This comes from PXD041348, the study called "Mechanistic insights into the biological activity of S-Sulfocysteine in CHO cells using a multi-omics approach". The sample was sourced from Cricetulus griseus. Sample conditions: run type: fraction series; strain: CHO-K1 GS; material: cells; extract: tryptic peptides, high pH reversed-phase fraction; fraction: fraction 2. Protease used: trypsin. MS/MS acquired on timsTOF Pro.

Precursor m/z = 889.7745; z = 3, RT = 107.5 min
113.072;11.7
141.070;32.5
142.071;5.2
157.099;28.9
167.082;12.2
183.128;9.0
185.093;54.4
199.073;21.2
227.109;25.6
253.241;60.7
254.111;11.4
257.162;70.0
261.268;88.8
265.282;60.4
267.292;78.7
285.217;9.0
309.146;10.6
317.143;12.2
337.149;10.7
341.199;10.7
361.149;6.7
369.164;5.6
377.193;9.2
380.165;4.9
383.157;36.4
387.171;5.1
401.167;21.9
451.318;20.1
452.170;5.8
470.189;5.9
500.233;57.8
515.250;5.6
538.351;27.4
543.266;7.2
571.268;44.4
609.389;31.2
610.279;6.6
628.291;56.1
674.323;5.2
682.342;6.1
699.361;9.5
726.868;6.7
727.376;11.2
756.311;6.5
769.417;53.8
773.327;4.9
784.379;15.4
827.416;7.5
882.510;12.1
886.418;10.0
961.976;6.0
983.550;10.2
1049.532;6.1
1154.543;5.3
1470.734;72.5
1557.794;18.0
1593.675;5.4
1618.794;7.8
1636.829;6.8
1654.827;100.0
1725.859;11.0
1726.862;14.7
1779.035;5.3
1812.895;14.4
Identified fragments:
- y1 +K(+304.21), 451.318
- y2 +S, 538.351
- y3 +A, 609.389
- y4 +C(+57.02), 769.417
- y5 +L, 882.510
- y6 +T, 983.550
- y11, 1470.734
- y12 +S, 1557.794
- y13 +P, 1654.827
- y14 +A, 1725.859
- y15 +S, 1812.895
- b2 +(+42.01)-AA, 185.093
- b4 +SE, 401.167
- b5 +V, 500.233
- b6 +A, 571.268
- b7 +G, 628.291
- b9 +VG, 784.379
- y11-H2O++, 726.868
- y13-H2O, 1636.829
- y17-H2O++, 961.976
- b2-H2O, 167.082
- b3-H2O, 254.111
- b4-H2O, 383.157
- b7-H2O, 610.279
- a2, 157.099
- y11-H2O++ iso1, 727.376
- y14 iso1, 1726.862
Peptide candidates:
- (+42.01)-AASEVAGVGASAPSPSESSTLC(+57.02)ASK(+304.21) - 99%
Modified residues: acetylation on the N-terminus, carbamidomethylation on C22 and a TMTpro tag on K25; Chemical formula: C104[13C]7H184N28[15N]2O43S; Matched intensity: 54%; Protein: RING finger protein 214 (Rnf214, G3IAK3); Protein positions: 2-26